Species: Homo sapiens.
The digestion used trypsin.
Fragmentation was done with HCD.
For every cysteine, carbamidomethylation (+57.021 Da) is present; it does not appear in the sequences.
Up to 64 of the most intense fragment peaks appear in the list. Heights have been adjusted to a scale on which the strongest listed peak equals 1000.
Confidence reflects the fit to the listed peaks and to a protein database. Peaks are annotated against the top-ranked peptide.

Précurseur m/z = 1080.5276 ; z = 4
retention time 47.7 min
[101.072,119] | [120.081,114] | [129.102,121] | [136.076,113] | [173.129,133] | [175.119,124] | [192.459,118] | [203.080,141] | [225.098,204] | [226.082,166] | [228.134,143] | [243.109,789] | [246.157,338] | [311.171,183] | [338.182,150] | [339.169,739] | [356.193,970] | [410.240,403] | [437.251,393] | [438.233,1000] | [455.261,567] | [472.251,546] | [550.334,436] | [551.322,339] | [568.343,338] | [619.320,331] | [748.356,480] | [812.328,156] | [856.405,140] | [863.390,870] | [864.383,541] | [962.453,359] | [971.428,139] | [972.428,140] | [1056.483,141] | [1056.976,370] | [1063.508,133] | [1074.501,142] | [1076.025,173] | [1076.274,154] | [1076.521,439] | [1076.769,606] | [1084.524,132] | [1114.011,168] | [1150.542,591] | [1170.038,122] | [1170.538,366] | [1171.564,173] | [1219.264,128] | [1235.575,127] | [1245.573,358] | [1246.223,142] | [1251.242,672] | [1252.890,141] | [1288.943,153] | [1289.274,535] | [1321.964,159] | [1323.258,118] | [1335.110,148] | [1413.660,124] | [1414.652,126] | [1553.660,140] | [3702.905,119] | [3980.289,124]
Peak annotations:
| m/z | ion |
|---|---|
| 175.119 | y1 +R |
| 246.157 | y2 +A |
| 472.251 | y4 +PE |
| 619.320 | y5 +F |
| 748.356 | y6 +E |
| 863.390 | y7 +D |
| 962.453 | y8 +V |
| 1063.508 | y9 +T |
| 1150.542 | y10 +S |
| 1553.660 | y14 |
| 1056.483 | y19++ |
| 1170.038 | y21++ +NL |
| 1251.242 | y34+++ |
| 1288.943 | y35+++ +L |
| 1321.964 | y36+++ +V |
| 243.109 | b2 +QN |
| 356.193 | b3 +I |
| 455.261 | b4 +V |
| 568.343 | b5 +L |
| 225.098 | b2-H2O |
| 226.082 | b2-NH3 |
| 338.182 | b3-H2O |
| 339.169 | b3-NH3 |
| 437.251 | b4-H2O |
| 438.233 | b4-NH3 |
| 550.334 | b5-H2O |
| 551.322 | b5-NH3 |
| 101.072 | a1 |
| 1076.025 | parent-H2O++++ |
| 1076.274 | parent-NH3++++ |
| 228.134 | internal NI |
| 120.081 | immonium F |
| 1076.521 | parent-NH3++++ M+1 |
| 1076.769 | parent-NH3++++ M+2 |
| 1289.274 | y35+++ M+1 |
Best match: QNIVLPSDEKGELDLSLENLDLSKDCGSVSTVDEFPEAR
Confidence: fairly confident, 90%
Formula: C183H296N48O70S | Precursor mass error: +0.3 ppm | Explained intensity: 72% | Protein: OTU domain-containing protein 4 (OTUD4, Q01804) | Protein positions: 878-916 | Precursor neutral mass: 4318.081 Da | Residues the ladder does not order: Q1-N2, P6-E18, N19-L20, D21-D25, C26-V29, P36-E37